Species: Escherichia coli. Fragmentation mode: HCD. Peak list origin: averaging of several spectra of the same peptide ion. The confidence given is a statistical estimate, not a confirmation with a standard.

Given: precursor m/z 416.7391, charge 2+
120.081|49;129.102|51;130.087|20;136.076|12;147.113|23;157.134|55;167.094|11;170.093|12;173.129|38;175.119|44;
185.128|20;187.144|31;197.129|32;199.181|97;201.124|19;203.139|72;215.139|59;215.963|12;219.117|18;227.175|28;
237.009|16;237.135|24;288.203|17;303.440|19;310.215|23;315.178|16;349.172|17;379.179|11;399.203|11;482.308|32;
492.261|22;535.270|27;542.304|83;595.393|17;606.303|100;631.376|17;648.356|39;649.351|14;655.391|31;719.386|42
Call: ILNLM[Oxidation]GR
Est. probability: 0.99
Monoisotopic mass: 831.4637 Da; Bonds covered: 5 of 6; Species: Escherichia coli; Order not fixed by the main ion series: M5-G6
Fragment assignments:
y1 175.119
y3 379.179
y4 492.261
y5 606.303
y6 719.386
b2 227.175
y3-CH4SO 315.178
y5-CH4SO 542.304
y6-CH4SO 655.391
a2 199.181